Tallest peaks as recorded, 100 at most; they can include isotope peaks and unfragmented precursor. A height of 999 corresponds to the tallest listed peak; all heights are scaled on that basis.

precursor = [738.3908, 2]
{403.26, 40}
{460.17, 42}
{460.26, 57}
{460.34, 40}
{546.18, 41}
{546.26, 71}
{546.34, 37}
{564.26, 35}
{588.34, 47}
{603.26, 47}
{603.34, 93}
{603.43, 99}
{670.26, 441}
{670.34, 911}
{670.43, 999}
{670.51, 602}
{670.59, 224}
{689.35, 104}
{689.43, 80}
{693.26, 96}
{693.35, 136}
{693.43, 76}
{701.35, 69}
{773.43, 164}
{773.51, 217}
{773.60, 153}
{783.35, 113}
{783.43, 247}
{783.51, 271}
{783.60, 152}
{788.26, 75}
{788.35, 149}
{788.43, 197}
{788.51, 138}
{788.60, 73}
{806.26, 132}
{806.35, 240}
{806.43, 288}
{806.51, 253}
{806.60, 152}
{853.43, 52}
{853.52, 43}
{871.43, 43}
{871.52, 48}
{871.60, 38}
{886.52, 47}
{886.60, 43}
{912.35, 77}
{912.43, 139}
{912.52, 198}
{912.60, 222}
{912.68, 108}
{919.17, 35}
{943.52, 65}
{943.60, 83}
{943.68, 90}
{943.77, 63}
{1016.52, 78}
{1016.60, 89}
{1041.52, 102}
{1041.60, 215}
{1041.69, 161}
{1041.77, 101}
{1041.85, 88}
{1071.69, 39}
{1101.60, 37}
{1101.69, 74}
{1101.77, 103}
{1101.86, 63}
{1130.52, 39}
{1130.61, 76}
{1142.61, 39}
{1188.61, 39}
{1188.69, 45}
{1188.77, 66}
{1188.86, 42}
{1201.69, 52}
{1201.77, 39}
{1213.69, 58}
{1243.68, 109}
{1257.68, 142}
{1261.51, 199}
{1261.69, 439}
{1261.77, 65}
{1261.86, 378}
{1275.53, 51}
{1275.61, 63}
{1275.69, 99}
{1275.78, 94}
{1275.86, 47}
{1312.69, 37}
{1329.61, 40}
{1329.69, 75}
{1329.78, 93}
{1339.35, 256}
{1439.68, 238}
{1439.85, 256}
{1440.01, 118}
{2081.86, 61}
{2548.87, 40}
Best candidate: VTSFEELPINAQK
Certainty: 0.99
Alternatives: none in contention
Modifications: none
Monoisotopic mass: 1474.7668 Da
Bonds covered: 11 of 12
Measured neutral mass: 1474.767 Da
Order not fixed by the main ion series: P8-I9
Ion assignments: [(460.26, "y4"), (546.26, "b5-H2O"), (564.26, "b5"), (670.43, "y6"), (689.35, "y12²⁺"), (693.35, "b6"), (783.51, "y7"), (788.43, "b7-H2O"), (806.43, "b7"), (912.60, "y8"), (1016.60, "b9"), (1041.60, "y9"), (1130.61, "b10"), (1188.77, "y10"), (1201.69, "b11"), (1257.68, "y11-H2O"), (1275.69, "y11"), (1312.69, "b12-NH3"), (1329.78, "b12")]

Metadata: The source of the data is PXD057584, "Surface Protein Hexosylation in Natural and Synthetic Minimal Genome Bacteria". Organisms in this study: Mycoplasmoides genitalium G37 and Mycoplasma mycoides subsp. capri str. GM12. The study tests whether the surface protein hexosylation system, which uses hexoses cleaved from exogenous oligosaccharides, is conserved in minimal-genome mycoplasmas, including the synthetic minimal bacterium JCVI-Syn3A. Membrane-enriched proteins were digested and analysed by LC-MS/MS to find hexosylated peptides and sites. Conditions of this sample: strain: JCVI-Syn3A; material: membrane-enriched cell fraction; genotype: synthetic minimal genome; medium: SP4 medium with 3 mg/mL maltose; time: stationary phase; extract: trypsin/Lys-C digest, C18 cleanup. The peptides result from digestion with trypsin. Spectra from LTQ Orbitrap Velos Pro. Expect fragment mass errors of up to 0.5 m/z.